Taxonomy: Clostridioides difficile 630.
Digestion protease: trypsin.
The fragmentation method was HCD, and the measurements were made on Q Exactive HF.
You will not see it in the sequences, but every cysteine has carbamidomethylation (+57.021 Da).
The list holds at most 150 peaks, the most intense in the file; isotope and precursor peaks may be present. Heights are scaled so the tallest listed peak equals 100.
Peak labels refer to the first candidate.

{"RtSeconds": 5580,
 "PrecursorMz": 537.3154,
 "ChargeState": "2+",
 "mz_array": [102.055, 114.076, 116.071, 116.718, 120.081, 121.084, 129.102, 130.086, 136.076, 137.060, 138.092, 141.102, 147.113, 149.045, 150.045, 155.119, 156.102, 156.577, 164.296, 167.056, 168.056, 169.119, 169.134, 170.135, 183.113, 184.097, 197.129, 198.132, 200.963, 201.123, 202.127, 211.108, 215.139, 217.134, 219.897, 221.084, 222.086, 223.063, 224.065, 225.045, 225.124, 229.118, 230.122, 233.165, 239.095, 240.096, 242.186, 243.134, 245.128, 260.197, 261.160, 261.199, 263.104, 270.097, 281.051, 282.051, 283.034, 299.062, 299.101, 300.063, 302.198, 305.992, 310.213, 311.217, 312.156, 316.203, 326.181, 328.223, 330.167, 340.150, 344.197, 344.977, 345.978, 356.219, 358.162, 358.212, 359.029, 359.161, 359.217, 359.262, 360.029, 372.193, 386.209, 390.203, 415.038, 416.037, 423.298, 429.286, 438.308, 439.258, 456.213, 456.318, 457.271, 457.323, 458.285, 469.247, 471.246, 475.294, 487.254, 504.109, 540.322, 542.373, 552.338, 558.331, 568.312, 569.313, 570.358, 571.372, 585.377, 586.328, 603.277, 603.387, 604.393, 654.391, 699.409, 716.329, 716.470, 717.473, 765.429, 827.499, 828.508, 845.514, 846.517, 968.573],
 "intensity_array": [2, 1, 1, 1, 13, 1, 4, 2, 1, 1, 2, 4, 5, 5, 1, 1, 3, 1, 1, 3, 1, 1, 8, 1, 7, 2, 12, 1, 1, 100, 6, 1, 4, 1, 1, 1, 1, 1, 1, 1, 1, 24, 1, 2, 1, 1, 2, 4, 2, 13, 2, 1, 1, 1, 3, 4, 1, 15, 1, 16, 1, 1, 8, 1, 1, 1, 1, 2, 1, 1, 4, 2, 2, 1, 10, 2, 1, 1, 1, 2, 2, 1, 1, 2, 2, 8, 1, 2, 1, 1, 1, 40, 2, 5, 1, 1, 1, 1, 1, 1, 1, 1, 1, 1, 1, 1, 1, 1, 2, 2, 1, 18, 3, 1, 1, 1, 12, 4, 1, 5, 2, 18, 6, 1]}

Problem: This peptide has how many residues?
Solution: It contains 9 residues.

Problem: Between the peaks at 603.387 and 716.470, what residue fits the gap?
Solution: It works out to 113.083, which fits leucine or isoleucine (L/I) (residue mass 113.084).

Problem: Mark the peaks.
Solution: 102.06 [imm. E], 120.08 [imm. F], 121.08 [imm. F 13C], 129.10 [y(1)-H2O], 130.09 [y(1)-NH3], 147.11 [y(1)], 169.13 [internal PV-CO], 170.14 [internal PV-CO 13C], 197.13 [internal PV], 198.13 [internal PV 13C], 201.12 [a(2)], 202.13 [a(2) 13C], 211.11 [b(2)-H2O], 215.14 [internal LE-CO], 217.13 [internal FP-CO], 225.12 [internal LE-H2O], 229.12 [b(2)], 230.12 [b(2) 13C], 233.17 [internal LF-CO], 242.19 [y(2)-H2O], 243.13 [internal LE], 245.13 [internal FP], 260.20 [y(2)], 261.16 [internal LF], 261.20 [y(2) 13C], 302.20 [y(5)++], 310.21 [internal PVL], 311.22 [internal PVL 13C], 330.17 [a(3)], 340.15 [b(3)-H2O], 344.20 [internal FPV], 356.22 [internal LEL], 358.16 [b(3)], 358.21 [internal LFP], 359.16 [b(3) 13C], 359.22 [internal LFP 13C], 359.26 [y(3)], 372.19 [internal ELF-H2O], 390.20 [internal ELF], 438.31 [y(4)-H2O], 456.32 [y(4)], 457.32 [y(4) 13C], 471.25 [b(4)], 487.25 [internal ELFP], 603.39 [y(5)], 604.39 [y(5) 13C], 716.47 [y(6)], 717.47 [y(6) 13C], 827.50 [y(7)-H2O], 828.51 [y(7)-H2O 13C], 845.51 [y(7)], 846.52 [y(7) 13C]

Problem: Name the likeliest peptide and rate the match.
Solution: DLELFPVLK (0.99)

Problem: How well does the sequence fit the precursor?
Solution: Taking 537.3157 as the calculated m/z, the error equals -0.6 ppm.

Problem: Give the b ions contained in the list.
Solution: b2, b3 and b4.